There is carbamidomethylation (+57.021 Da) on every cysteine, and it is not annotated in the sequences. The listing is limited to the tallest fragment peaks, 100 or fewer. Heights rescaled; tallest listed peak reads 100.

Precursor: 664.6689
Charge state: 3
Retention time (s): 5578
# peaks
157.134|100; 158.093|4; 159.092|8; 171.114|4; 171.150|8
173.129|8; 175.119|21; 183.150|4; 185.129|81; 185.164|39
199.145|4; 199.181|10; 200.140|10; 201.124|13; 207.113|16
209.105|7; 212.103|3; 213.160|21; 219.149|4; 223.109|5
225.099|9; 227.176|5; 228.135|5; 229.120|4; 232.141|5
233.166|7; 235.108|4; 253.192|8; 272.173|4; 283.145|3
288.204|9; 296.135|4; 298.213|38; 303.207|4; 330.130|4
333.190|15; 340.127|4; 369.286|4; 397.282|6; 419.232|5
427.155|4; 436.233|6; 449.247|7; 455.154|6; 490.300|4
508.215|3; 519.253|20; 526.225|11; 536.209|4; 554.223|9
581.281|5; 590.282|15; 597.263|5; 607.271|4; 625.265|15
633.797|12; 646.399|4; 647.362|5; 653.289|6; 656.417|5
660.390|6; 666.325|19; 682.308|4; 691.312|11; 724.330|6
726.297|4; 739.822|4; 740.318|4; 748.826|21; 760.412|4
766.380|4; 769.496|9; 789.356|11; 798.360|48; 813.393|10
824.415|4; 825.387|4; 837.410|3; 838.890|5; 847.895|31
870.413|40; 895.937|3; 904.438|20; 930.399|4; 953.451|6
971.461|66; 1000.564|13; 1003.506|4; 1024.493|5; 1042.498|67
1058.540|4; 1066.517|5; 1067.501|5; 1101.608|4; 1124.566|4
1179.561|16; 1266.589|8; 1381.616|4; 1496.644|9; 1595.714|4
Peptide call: ALLVVDDSHATGFFGETGR
Chance of being right: 99%
Alternatives: none close
Elemental formula: C88H134N24O29
Monoisotopic mass: 1990.9749 Da
Matched intensity: 74%
Backbone bonds with an ion: 16 of 18
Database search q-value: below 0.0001
Taxon: Bombyx mori
Order not shown by the fragments: A1-L2, G15-E16
Assignments:
157.134	a2
158.093	y1-NH3
171.150	VV-CO internal
175.119	y1
185.129	b2
185.164	LV-CO internal
199.145	VV internal
199.181	LL-CO internal
209.105	HA internal
213.160	LV internal
223.109	y4-NH3²⁺
225.099	SH internal
227.176	LL internal
232.141	y2
296.135	SHA internal
298.213	b3
330.130	VDD internal
333.190	y3
340.127	DSH internal
369.286	a4
397.282	b4
455.154	DDSH internal
519.253	y5
581.281	y11-H2O²⁺
590.282	y11²⁺
633.797	y12²⁺
666.325	y6
682.308	y13-H2O²⁺
691.312	y13²⁺
739.822	y14-H2O²⁺
740.318	y14-NH3²⁺
748.826	y14²⁺
789.356	y15-H2O²⁺
798.360	y15²⁺
813.393	y7
838.890	y16-H2O²⁺
847.895	y16²⁺
870.413	y8
904.438	y17²⁺
953.451	y9-H2O
971.461	y9
1024.493	y10-H2O
1042.498	y10
1179.561	y11
1266.589	y12
1381.616	y13
1496.644	y14
1595.714	y15

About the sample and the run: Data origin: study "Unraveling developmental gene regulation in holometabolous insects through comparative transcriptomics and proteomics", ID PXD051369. Sample origin: Bombyx mori. Sample conditions: material: whole animal; time: pupa, day 3 post-pupation; stage: pupa. Proteins were proteolysed with trypsin. Mass spectrometer Orbitrap Exploris 480, fragmentation HCD.